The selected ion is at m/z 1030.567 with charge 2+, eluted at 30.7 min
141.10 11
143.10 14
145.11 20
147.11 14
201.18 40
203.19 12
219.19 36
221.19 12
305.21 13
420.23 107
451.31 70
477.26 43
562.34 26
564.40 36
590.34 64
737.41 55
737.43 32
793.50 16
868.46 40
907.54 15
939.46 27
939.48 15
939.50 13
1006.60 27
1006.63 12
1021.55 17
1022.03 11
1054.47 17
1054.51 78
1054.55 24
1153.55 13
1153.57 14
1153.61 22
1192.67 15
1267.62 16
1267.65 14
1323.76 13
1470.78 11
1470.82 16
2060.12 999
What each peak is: 451.31 is y1 | 564.40 is y2 | 793.50 is y4 | 907.54 is y5 | 1006.63 is y6 | 1192.67 is y8 | 1470.78 is y10 | 420.23 is b1 | 477.26 is b2 | 590.34 is b3 | 737.41 is b4 | 868.46 is b5 | 939.50 is b6 | 1054.51 is b7 | 1153.57 is b8 | 1267.62 is b9 | 562.34 is a3 | 1021.55 is prec-H2O(2+) | 1022.03 is prec-NH3(2+) | 2060.12 is prec | 305.21 is cleaved tag
Candidate: [iTRAQ8plex]-DGLFMADVNTQLK[iTRAQ8plex] (confident)
Modifications: an iTRAQ 8-plex tag on the N-terminus and an iTRAQ 8-plex tag on K13; Formula: C77[13C]14H150N22[15N]2O27S; Calculated mass: 2059.1233 Da; Cleavages seen: 11 of 12; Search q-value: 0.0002; Observed mass: 2059.119 Da; Order not shown by the fragments: T10-Q11

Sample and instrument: Origin (species): Arachis hypogaea. The sample: run type: fraction series; material: shell; extract: high-pH reversed-phase peptide fraction; itraq channels: mixed treatment conditions. The protease used was trypsin. For these measurements the instrument was TripleTOF 5600.